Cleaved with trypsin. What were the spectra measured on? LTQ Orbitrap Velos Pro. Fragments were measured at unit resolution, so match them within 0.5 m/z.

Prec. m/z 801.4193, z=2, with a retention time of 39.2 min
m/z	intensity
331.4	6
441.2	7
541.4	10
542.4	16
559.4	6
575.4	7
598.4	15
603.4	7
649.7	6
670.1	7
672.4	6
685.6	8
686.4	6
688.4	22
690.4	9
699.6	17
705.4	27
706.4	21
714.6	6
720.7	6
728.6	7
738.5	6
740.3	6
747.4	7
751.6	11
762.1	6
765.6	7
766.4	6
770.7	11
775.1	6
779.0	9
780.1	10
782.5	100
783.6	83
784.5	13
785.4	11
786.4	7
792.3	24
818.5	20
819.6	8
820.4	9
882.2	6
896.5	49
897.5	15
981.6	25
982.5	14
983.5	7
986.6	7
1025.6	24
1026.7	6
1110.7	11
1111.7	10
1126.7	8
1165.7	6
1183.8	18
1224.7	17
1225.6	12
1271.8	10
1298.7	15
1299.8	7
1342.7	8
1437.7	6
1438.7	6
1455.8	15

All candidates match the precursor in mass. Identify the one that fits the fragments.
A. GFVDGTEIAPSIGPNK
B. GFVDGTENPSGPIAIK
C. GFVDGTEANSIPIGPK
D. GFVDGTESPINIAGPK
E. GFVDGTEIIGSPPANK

B, which is GFVDGTENPSGPIAIK. Matched fragment ions of the b and y series: 11 for A, 17 for B, 9 for C, 9 for D and 12 for E.

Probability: 99%
Peak identities: 782.5 y8 | 896.5 y9 | 1025.6 y10 | 688.4 b7-H2O | 706.4 b7 | 1183.8 y12 | 699.6 y14 2+ | 598.4 y6 | 1298.7 y13 | 897.5 y9 isotope | 1455.8 b15 | 541.4 y5 | 820.4 b8 | 690.4 y14-H2O 2+ | 1126.7 y11 | 1342.7 b14 | 685.6 y7 | 1299.8 y13 isotope | 765.6 y8-NH3 | 331.4 y3 | 1026.7 y10 isotope | 1165.7 y12-H2O | 559.4 b6-H2O | 1437.7 b15-H2O